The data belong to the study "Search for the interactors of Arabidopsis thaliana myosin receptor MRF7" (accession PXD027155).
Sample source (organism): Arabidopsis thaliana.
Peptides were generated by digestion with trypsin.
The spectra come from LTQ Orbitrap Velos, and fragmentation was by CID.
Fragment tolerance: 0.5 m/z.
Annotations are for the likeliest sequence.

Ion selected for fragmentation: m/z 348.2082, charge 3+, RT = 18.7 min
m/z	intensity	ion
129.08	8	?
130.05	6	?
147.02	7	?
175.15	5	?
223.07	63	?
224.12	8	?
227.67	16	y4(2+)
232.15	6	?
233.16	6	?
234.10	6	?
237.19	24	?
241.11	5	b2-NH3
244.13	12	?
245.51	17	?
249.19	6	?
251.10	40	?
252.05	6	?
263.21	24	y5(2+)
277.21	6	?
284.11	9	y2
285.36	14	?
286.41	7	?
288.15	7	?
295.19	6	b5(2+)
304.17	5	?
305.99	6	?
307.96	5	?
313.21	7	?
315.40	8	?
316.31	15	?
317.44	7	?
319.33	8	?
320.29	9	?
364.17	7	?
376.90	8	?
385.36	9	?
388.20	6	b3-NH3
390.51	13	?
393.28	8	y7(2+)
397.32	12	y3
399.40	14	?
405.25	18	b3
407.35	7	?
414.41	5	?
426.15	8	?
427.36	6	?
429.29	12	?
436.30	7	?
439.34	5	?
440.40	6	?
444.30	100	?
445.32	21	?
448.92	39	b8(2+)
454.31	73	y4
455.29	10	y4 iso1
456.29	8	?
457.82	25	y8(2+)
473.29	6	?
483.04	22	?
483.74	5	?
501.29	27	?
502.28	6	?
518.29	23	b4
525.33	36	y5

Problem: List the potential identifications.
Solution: KEFIAGLHK
Probability: 0.99